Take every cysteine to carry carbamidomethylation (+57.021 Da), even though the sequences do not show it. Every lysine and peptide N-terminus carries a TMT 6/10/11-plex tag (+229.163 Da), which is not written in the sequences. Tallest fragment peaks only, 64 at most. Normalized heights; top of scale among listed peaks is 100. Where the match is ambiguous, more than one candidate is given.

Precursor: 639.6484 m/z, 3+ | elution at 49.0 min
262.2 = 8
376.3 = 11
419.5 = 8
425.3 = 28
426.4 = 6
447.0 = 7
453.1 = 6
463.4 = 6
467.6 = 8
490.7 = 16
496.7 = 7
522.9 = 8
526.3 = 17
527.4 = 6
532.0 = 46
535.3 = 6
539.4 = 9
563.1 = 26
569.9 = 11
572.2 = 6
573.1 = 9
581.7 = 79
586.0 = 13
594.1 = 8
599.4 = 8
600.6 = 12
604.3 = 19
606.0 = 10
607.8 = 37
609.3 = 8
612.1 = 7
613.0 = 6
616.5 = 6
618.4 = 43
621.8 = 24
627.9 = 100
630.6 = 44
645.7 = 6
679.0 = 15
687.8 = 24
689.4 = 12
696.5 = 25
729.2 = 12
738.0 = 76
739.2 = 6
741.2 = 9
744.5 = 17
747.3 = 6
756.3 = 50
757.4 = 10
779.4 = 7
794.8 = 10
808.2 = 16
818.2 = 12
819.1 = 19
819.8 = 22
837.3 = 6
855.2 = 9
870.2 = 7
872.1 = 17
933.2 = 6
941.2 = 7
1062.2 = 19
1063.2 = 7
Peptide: LTSSAEDEVETTYSR
Estimated probability: 0.99
Alternatives: none
Modified residues: only the fixed ones
Formula: C77[13C]4H130N19[15N]O33
Precursor mass error: +1.0 ppm
Bond coverage: 9 of 14
Organism: Homo sapiens
Explained peaks:
262.2 → y2
425.3 → y3
526.3 → y4
756.3 → y6
618.4 → b4
689.4 → b5
532.0 → b8(2+)
581.7 → b9(2+)
645.7 → b10(2+)
696.5 → b11(2+)
872.1 → b14(2+)
609.3 → y5-H2O
522.9 → b8-H2O(2+)
527.4 → y4 13C
757.4 → y6 13C

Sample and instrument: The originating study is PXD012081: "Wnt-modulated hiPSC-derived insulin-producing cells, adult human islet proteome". Source organism: Homo sapiens. Sample conditions: run type: fraction series; material: hiPSC-derived pancreatic endocrine cells and adult pancreatic islets (mixed in TMT pool); extract: basic pH reversed-phase peptide fraction. Digest: trypsin. Fragment spectra were generated by CID and measured on Orbitrap Fusion. Fragment tolerance: 0.5 m/z.